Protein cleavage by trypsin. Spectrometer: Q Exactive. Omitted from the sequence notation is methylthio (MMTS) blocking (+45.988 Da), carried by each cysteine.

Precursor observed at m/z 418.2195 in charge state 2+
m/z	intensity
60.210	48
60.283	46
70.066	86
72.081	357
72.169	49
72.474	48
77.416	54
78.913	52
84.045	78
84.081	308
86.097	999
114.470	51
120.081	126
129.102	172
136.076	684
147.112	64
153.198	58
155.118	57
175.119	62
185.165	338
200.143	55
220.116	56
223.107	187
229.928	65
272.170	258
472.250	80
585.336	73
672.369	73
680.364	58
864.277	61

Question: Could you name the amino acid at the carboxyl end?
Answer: Residue: arginine (R).

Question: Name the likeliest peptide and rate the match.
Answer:
1) YSLAEPR: 0.99

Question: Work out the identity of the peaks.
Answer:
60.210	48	n/a
60.283	46	n/a
70.066	86	imm P
72.081	357	n/a
72.169	49	n/a
72.474	48	n/a
77.416	54	n/a
78.913	52	n/a
84.045	78	imm E-H2O
84.081	308	n/a
86.097	999	imm L/I
114.470	51	n/a
120.081	126	n/a
129.102	172	n/a
136.076	684	imm Y
147.112	64	n/a
153.198	58	n/a
155.118	57	n/a
175.119	62	y(1)
185.165	338	n/a
200.143	55	n/a
220.116	56	n/a
223.107	187	a(2)
229.928	65	n/a
272.170	258	y(2)
472.250	80	y(4)
585.336	73	y(5)
672.369	73	y(6)
680.364	58	n/a
864.277	61	n/a

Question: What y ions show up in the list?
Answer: y1, y2, y4, y5 and y6.

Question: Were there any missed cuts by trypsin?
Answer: None present.